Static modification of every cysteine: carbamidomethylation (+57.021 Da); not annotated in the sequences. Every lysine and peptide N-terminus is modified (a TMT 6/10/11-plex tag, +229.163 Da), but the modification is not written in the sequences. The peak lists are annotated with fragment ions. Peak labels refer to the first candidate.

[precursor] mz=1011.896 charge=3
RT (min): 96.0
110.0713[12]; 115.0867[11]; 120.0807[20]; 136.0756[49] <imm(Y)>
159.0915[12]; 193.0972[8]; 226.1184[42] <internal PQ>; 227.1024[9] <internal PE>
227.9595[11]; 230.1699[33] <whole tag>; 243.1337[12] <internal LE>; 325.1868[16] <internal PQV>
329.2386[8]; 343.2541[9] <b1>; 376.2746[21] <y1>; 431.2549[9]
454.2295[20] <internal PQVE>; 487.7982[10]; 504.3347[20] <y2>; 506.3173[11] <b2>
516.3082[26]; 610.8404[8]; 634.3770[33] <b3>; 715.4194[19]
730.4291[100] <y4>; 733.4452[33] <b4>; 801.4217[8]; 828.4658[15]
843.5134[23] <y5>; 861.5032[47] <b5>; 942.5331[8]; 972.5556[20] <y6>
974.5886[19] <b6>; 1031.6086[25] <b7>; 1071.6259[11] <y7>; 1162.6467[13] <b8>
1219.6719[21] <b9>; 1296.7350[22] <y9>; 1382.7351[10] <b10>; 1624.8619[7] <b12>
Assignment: LYQVQLGMGYLELPQVELPEQK
Confidence in the match: 0.99
Modifications: only the fixed ones
Calculated mass: 3032.6662 Da
Intensity explained: 77%
Bonds covered: 18 of 21
Source protein: Protein flightless-1 (fliI, Q24020)
Residues: 734-755
Observed mass: 3032.666 Da
Order taken from the database: L11-E12, P14-Q15, P19-E20

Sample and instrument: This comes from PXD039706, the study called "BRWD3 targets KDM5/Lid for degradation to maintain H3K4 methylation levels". Origin (species): Drosophila melanogaster. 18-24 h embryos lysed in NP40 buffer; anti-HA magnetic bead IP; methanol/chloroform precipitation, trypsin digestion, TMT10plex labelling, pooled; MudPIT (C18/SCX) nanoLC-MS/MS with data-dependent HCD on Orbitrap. The proteins were cleaved with trypsin. The peptide ions were fragmented by HCD; the mass spectrometer was Orbitrap Fusion.